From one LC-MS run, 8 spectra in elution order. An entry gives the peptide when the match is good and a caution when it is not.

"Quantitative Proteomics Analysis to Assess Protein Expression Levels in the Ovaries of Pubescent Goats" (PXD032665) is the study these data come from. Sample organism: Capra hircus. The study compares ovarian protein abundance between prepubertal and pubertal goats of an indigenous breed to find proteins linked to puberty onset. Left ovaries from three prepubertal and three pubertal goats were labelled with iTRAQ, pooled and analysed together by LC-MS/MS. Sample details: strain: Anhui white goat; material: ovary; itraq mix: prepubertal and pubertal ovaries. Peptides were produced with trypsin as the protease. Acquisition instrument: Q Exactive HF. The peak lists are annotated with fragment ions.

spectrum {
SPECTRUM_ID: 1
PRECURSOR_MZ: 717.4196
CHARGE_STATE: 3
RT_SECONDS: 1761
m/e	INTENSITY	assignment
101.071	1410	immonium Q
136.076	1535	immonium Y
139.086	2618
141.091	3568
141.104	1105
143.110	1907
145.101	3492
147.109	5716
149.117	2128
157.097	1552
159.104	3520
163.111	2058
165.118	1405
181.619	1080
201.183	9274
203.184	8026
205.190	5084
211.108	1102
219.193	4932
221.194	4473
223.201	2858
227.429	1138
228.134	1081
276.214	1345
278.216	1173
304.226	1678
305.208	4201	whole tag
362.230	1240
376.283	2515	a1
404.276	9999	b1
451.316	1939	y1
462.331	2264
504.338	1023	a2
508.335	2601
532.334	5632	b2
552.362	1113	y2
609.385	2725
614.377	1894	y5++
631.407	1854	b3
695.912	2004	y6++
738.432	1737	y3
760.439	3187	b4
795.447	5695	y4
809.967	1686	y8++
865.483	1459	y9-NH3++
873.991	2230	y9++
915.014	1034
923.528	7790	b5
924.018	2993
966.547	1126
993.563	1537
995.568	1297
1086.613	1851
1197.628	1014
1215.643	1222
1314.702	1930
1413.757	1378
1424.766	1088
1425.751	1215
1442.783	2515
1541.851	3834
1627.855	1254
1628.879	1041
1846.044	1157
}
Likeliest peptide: [iTRAQ8plex]-VQVEYK[iTRAQ8plex]GE[Carbamidomethyl]TK[iTRAQ8plex] - 0.70

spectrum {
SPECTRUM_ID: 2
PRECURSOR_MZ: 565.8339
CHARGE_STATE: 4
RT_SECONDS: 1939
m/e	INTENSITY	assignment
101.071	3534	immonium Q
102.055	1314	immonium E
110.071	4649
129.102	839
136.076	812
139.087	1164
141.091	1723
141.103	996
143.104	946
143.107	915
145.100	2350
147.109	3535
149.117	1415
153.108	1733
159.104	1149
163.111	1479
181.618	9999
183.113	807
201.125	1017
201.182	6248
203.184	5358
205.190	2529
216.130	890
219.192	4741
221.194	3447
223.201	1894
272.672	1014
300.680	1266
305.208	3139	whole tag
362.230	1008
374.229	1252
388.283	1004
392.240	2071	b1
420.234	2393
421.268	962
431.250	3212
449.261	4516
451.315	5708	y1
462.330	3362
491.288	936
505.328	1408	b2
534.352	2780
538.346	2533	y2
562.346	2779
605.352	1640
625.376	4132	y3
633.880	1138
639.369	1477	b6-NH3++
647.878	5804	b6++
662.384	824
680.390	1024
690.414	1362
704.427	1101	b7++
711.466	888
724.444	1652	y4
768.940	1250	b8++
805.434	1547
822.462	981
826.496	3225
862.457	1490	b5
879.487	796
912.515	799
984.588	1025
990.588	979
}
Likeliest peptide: [iTRAQ8plex]-SLQGD[Carbamidomethyl]K[iTRAQ8plex]LEVSSK[iTRAQ8plex] - 0.55

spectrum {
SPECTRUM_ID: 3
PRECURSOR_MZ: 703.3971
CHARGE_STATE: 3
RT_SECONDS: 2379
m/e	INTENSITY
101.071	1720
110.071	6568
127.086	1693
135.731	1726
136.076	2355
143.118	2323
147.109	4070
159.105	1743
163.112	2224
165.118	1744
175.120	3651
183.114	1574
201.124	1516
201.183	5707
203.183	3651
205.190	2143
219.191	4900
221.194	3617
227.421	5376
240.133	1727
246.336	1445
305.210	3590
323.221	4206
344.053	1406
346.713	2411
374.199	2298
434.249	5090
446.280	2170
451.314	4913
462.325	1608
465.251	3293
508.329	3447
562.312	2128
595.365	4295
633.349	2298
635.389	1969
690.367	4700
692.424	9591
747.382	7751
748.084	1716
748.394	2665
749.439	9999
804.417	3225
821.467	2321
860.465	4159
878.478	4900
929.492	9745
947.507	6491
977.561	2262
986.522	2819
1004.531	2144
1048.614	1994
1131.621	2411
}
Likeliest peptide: not identified

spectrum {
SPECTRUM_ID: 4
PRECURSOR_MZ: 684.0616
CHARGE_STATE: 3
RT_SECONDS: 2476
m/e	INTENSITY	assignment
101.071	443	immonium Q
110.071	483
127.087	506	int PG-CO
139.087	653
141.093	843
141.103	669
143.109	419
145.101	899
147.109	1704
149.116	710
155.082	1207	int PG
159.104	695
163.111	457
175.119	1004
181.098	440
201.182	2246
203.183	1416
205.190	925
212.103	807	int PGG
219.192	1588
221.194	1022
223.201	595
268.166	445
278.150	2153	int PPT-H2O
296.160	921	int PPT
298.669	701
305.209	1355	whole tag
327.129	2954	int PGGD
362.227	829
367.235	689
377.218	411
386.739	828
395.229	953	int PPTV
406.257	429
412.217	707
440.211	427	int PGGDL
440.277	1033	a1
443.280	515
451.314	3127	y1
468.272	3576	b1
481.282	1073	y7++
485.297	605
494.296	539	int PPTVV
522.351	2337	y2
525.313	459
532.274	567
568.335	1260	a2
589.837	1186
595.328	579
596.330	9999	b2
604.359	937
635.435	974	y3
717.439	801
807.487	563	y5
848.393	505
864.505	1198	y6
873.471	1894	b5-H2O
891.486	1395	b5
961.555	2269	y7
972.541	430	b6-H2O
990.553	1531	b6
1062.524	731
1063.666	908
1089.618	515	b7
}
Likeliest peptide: [iTRAQ8plex]-YQPPTVVPGGDLAK[iTRAQ8plex] - 0.99

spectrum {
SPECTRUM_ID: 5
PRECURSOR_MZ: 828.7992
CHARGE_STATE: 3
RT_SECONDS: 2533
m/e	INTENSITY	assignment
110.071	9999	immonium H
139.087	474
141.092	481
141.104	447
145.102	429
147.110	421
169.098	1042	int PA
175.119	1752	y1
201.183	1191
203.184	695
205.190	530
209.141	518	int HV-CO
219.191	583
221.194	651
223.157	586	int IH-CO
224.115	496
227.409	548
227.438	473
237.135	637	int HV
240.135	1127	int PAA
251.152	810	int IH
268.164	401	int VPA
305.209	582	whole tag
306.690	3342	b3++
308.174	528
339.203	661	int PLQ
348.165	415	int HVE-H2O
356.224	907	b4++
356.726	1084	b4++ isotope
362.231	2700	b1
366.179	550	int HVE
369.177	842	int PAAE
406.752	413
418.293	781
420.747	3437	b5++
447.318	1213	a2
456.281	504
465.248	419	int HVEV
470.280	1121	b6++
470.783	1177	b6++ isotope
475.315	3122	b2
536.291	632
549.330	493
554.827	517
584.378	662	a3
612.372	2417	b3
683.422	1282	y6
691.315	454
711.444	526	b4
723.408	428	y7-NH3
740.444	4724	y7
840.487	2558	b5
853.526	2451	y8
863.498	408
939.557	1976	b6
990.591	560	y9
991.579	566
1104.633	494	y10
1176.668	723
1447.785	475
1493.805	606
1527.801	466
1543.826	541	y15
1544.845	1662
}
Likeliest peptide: [iTRAQ8plex]-GIHVEVPAAEANHLGPLQVAR at M+2 - 0.99

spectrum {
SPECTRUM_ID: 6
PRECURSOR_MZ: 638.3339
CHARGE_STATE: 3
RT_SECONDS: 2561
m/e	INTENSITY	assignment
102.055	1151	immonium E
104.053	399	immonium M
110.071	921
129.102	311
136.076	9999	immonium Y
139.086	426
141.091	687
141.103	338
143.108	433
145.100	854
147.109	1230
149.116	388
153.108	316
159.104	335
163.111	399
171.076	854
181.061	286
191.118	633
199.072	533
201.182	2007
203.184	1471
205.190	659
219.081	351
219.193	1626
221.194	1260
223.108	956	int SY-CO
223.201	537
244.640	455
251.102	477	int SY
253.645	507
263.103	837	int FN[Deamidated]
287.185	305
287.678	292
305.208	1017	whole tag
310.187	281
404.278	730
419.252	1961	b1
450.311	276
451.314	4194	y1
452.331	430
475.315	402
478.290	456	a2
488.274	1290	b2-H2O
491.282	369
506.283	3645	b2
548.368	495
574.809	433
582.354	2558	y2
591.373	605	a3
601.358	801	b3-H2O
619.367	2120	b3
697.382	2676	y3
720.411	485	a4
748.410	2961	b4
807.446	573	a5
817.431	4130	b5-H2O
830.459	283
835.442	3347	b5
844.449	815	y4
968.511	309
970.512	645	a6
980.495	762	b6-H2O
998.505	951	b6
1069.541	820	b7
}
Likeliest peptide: [iTRAQ8plex]-NSLESYAFN[Deamidated]MK[iTRAQ8plex] - 0.99

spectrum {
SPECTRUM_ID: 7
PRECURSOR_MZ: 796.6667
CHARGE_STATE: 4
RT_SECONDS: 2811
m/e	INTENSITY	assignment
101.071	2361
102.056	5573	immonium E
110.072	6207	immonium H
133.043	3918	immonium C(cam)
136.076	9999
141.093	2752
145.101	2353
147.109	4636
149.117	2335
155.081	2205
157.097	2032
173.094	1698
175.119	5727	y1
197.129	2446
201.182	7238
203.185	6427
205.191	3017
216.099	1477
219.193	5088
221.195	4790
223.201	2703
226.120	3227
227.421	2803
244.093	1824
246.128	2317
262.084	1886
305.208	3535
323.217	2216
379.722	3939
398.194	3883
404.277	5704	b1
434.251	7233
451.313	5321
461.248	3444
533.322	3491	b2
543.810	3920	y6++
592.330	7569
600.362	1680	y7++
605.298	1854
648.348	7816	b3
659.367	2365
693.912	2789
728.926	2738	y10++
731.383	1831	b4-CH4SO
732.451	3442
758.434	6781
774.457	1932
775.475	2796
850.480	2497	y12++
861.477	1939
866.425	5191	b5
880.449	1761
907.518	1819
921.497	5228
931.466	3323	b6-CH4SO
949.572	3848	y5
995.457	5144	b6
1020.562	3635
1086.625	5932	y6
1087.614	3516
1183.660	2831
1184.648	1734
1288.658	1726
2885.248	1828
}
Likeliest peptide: [iTRAQ8plex]-VEDM[Oxidation]AELTC[Carbamidomethyl]LNEASVLHNLK[iTRAQ8plex]DR at M+2 - 0.98

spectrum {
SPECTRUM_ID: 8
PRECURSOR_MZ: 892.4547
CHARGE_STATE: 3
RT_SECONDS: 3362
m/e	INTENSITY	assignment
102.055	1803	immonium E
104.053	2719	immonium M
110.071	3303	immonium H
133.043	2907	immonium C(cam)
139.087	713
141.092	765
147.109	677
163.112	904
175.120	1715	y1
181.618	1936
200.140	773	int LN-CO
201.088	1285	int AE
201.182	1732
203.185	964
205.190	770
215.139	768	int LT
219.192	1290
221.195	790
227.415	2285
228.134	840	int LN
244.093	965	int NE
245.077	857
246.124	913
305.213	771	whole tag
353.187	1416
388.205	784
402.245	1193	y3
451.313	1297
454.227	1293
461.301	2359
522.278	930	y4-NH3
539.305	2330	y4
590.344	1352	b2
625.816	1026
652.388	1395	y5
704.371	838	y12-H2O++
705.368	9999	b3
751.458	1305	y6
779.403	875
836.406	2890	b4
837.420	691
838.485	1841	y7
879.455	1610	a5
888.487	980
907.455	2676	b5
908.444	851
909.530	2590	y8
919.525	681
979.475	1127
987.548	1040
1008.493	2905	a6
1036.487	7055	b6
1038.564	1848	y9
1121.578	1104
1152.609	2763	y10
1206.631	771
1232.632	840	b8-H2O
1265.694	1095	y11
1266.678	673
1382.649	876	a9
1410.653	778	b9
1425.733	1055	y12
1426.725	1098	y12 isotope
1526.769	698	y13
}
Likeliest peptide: [iTRAQ8plex]-VE[Carbamidomethyl]DMAELTC[Carbamidomethyl]LNEASVLHNLR - 0.45